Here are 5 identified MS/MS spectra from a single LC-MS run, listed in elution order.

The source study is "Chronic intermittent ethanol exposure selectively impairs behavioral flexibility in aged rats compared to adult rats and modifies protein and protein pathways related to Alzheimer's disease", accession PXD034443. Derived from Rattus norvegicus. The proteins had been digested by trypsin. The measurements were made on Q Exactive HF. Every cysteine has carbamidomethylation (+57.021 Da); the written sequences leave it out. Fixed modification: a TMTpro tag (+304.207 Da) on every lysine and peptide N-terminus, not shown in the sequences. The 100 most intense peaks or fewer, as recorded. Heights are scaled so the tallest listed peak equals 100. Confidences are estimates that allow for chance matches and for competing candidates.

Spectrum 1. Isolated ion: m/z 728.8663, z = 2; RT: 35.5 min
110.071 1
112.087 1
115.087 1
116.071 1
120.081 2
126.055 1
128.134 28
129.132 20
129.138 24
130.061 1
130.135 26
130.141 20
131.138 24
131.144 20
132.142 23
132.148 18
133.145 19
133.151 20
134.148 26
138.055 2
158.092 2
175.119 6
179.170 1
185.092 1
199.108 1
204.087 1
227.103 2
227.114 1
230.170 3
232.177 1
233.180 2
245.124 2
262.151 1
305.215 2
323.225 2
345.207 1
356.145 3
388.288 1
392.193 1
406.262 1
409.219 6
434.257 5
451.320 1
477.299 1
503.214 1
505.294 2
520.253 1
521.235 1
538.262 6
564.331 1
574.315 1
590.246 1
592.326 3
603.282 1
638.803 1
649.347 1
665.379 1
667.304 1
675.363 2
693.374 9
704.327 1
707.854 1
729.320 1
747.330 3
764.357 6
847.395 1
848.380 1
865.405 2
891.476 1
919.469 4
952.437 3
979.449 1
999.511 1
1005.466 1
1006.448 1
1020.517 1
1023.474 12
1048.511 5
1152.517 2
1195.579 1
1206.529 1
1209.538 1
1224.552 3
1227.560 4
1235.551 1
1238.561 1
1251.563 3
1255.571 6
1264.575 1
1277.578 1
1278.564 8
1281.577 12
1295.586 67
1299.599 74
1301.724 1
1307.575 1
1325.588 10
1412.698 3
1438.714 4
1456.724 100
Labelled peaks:
1456.724 → prec
128.134 → reporter ion
134.148 → reporter ion
130.135 → reporter ion
129.138 → reporter ion
131.138 → reporter ion
132.142 → reporter ion
129.132 → reporter ion
131.144 → reporter ion
130.141 → reporter ion
133.151 → reporter ion
133.145 → reporter ion
132.148 → reporter ion
1023.474 → y9
693.374 → b4
538.262 → y4
764.357 → y6
175.119 → y1
409.219 → y3
434.257 → b1
1048.511 → b7
919.469 → b6
356.145 → internal-PEE
747.330 → y6-NH3
952.437 → y8
592.326 → b3
675.363 → b4-H2O
120.081 → immonium F
505.294 → b2
305.215 → whole tag
865.405 → y7
245.124 → y2-NH3
158.092 → y1-NH3
503.214 → internal-PEEF
406.262 → a1
392.193 → y3-NH3
262.151 → y2
665.379 → a4
112.087 → immonium R-NH3
1195.579 → b8
1005.466 → y9-H2O
521.235 → y4-NH3
847.395 → y7-H2O
574.315 → b3-H2O
667.304 → y5
1020.517 → a7
891.476 → a6
590.246 → internal-PEEFS
520.253 → y4-H2O
564.331 → a3
1006.448 → y9-NH3
848.380 → y7-NH3
477.299 → a2
Ranking:
1) EASTPEEFSR | 99%
Modified residues: only the fixed ones; Bonds covered: 9 of 9; Organism: Rattus norvegicus; Observed mass: 1455.718 Da; Stretches of unproven order: none

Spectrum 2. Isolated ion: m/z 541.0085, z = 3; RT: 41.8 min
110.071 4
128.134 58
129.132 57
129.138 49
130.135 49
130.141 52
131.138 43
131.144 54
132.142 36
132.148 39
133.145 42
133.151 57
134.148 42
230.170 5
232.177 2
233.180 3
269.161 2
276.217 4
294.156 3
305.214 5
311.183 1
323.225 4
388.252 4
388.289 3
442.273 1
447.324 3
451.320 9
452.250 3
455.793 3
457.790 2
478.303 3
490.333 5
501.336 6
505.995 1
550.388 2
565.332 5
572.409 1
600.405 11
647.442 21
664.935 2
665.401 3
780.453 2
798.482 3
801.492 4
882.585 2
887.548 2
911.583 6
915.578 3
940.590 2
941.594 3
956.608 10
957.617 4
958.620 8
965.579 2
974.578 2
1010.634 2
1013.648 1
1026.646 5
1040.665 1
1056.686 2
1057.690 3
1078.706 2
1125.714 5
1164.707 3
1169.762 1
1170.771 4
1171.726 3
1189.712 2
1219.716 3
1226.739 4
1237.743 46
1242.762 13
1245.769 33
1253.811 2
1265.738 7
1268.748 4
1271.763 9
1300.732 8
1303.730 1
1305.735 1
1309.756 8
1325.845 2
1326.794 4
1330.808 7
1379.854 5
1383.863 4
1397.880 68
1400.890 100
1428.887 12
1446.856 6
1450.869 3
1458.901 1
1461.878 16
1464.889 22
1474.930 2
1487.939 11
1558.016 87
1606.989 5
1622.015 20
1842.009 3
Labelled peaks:
128.134 → reporter ion
133.151 → reporter ion
129.132 → reporter ion
131.144 → reporter ion
130.141 → reporter ion
129.138 → reporter ion
130.135 → reporter ion
131.138 → reporter ion
134.148 → reporter ion
133.145 → reporter ion
132.148 → reporter ion
132.142 → reporter ion
647.442 → y3
600.405 → b3-CH4SO
451.320 → y1
501.336 → b2-CH4SO
305.214 → whole tag
565.332 → b2
452.250 → b1
974.578 → b6
1056.686 → y7
940.590 → y6-NH3
550.388 → y2
1169.762 → y8
Ranking:
1) M(ox)LVPGRPVK | 90%
Modified residues: oxidation on M1; Bonds covered: 5 of 8; Organism: Rattus norvegicus; Observed mass: 1620.004 Da; Stretches of unproven order: V3-R6

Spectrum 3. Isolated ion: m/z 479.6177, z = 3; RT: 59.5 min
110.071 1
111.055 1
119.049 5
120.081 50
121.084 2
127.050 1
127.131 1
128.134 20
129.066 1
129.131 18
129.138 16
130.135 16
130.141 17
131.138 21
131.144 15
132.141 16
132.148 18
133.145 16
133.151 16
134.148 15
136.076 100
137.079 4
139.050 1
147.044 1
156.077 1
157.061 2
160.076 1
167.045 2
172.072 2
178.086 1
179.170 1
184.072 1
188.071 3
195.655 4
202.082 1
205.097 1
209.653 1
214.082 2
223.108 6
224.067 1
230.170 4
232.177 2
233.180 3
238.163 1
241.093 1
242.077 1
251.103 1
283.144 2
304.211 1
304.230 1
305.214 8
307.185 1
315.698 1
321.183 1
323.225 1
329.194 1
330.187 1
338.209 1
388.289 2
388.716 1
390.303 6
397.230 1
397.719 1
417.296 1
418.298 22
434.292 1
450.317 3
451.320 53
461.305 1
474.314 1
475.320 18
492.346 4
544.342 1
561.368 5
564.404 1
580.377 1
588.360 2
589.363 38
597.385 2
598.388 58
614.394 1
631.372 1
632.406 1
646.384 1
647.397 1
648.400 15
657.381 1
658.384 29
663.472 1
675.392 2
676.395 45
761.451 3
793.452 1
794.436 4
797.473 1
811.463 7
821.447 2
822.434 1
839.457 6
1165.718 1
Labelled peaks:
136.076 → immonium Y
598.388 → y2
451.320 → y1
120.081 → immonium F
676.395 → b4
589.363 → b3
658.384 → b4-H2O
418.298 → b1
131.138 → reporter ion
128.134 → reporter ion
475.320 → b2
129.131 → reporter ion
132.148 → reporter ion
130.141 → reporter ion
129.138 → reporter ion
130.135 → reporter ion
132.141 → reporter ion
133.145 → reporter ion
133.151 → reporter ion
131.144 → reporter ion
134.148 → reporter ion
648.400 → a4
305.214 → whole tag
811.463 → a5
390.303 → a1
839.457 → b5
223.108 → internal-SY-CO
561.368 → a3
137.079 → immonium Y M+1
761.451 → y3
172.072 → internal-GN
821.447 → b5-H2O
121.084 → immonium F M+1
822.434 → b5-NH3
184.072 → internal-NS-H2O
434.292 → y1-NH3
251.103 → internal-SY
580.377 → y2-H2O
127.131 → reporter ion
202.082 → internal-NS
Ranking:
1) IGNSYFK | 99%
Modified residues: only the fixed ones; Bonds covered: 6 of 6; Organism: Rattus norvegicus; Observed mass: 1435.831 Da; Stretches of unproven order: none

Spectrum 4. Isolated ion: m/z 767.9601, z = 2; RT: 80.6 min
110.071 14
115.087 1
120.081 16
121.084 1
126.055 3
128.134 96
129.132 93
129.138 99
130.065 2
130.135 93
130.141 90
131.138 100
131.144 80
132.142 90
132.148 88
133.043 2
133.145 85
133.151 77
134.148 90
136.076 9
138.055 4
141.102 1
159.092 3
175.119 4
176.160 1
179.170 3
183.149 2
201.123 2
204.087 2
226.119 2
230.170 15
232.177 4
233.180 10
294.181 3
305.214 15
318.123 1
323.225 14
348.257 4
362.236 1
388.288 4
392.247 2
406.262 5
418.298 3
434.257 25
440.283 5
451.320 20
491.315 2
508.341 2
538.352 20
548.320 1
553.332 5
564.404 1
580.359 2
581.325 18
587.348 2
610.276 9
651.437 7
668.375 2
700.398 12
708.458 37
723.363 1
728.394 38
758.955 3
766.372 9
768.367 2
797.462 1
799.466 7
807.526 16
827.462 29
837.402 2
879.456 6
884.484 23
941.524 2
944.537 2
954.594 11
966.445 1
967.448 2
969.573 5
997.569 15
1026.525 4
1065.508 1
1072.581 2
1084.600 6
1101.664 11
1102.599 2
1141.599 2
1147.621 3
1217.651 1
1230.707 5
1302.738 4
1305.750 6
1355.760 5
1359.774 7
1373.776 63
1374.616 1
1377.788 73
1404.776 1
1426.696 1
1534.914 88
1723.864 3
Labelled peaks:
131.138 → reporter ion
129.138 → reporter ion
128.134 → reporter ion
129.132 → reporter ion
130.135 → reporter ion
130.141 → reporter ion
132.142 → reporter ion
134.148 → reporter ion
132.148 → reporter ion
1534.914 → prec
133.145 → reporter ion
131.144 → reporter ion
133.151 → reporter ion
728.394 → b3
708.458 → y4
827.462 → b4
434.257 → b1
884.484 → b5
538.352 → y2
451.320 → y1
581.325 → b2
807.526 → y5
120.081 → immonium F
997.569 → b6
305.214 → whole tag
700.398 → a3
954.594 → y6
1101.664 → y7
651.437 → y3
799.466 → a4
1084.600 → b7
406.262 → a1
969.573 → a6
553.332 → a2
758.955 → prec-H2O++
121.084 → immonium F M+1
Ranking:
1) EFFVGLSK | 99%
Modified residues: only the fixed ones; Bonds covered: 7 of 7; Observed mass: 1533.906 Da; Stretches of unproven order: none

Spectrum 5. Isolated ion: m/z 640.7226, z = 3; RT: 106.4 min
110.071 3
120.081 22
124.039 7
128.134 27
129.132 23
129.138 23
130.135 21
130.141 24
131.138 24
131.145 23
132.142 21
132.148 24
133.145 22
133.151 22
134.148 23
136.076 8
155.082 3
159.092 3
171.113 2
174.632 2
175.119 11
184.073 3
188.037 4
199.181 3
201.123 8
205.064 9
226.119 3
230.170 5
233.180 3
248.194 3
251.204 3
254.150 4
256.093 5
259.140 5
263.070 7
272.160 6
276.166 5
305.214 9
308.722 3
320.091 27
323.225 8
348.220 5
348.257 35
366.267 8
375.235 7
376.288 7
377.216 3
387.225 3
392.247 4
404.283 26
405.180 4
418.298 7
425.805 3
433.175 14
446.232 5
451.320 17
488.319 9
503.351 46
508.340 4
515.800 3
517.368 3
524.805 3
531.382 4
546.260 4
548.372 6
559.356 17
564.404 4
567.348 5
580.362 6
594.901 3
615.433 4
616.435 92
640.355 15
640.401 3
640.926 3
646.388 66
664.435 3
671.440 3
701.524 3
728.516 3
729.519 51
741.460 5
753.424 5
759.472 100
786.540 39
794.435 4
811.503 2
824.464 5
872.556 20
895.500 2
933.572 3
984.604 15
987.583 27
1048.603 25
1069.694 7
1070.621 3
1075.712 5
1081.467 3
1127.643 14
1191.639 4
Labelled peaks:
759.472 → y7
616.435 → b3
646.388 → y6
729.519 → b4
503.351 → b2
786.540 → b5
987.583 → y9
128.134 → reporter ion
320.091 → internal-GM(ox)D
404.283 → b1
1048.603 → b7
132.148 → reporter ion
130.141 → reporter ion
131.138 → reporter ion
129.138 → reporter ion
131.145 → reporter ion
129.132 → reporter ion
134.148 → reporter ion
133.151 → reporter ion
133.145 → reporter ion
132.142 → reporter ion
130.135 → reporter ion
872.556 → y8
559.356 → y5
984.604 → b7-CH4SO
1127.643 → y11-CH4SO
433.175 → internal-LGM(ox)D
175.119 → y1
205.064 → internal-GM(ox)
488.319 → y4
305.214 → whole tag
201.123 → internal-LS
375.235 → y3
263.070 → internal-M(ox)D
376.288 → a1
272.160 → internal-LSA
276.166 → y2
741.460 → y7-H2O
259.140 → y2-NH3
254.150 → internal-LSA-H2O
1191.639 → y11
933.572 → b6
701.524 → a4
1070.621 → y10-CH4SO
171.113 → internal-LG
Ranking:
1) VVLLGM(ox)DILSALVTR | 99%
Modified residues: oxidation on M6; Bonds covered: 14 of 14; Organism: Rattus norvegicus; Observed mass: 1919.146 Da; Stretches of unproven order: none